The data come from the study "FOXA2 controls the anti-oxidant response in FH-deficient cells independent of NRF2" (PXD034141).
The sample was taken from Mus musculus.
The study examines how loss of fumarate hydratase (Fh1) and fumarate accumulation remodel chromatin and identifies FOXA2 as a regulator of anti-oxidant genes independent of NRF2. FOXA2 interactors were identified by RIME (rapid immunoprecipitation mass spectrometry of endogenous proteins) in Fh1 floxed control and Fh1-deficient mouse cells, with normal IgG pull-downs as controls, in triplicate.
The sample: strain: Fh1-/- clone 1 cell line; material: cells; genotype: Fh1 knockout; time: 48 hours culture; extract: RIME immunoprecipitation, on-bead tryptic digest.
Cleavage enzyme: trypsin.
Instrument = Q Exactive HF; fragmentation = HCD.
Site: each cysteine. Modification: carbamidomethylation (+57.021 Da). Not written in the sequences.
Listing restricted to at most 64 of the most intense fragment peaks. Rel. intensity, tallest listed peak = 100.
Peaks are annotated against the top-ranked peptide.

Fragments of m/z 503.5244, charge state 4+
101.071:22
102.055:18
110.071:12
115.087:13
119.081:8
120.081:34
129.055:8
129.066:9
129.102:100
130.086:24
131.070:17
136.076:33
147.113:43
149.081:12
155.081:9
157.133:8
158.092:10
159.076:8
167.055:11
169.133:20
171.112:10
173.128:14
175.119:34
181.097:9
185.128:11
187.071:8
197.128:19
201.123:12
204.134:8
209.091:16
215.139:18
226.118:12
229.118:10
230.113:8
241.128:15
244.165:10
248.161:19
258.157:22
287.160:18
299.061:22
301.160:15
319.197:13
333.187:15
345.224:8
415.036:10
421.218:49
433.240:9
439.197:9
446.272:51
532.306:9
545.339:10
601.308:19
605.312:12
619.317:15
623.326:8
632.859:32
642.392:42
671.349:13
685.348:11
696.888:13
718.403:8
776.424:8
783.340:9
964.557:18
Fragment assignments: 175.119 is y_1 +R, 333.187 is y_3 +AS, 446.272 is y_4 +L, 545.339 is y_5 +V, 642.392 is y_6 +P, 964.557 is y_9 +PPQ, 632.859 is y_12++ +SGR, 696.888 is y_13++ +Q, 258.157 is b_2 +TR, 421.218 is b_3 +Y, 619.317 is b_5 +PT, 685.348 is b_12++, 158.092 is y_1-NH3, 241.128 is b_2-NH3, 601.308 is b_5-H2O, 301.160 is b_5-H2O++, 101.071 is immonium Q, 136.076 is immonium Y
Peptide call: TRYPTQSGRPPQPVLASR
Conf.: firm, 99%
Could also be: none close
Mods: none
Calculated monoisotopic mass: 2010.0759 Da
Error: -3.7 ppm
Share of listed intensity explained: 38%
Backbone bonds with an ion: 10 of 17
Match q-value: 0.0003
From protein: ATP-dependent RNA helicase DDX24 (Ddx24, Q9ESV0)
Protein positions: 807-824
Precursor neutral mass: 2010.068 Da
Residues the ladder does not order: T1-R2, P4-T5, S7-R9, P10-Q12, A16-S17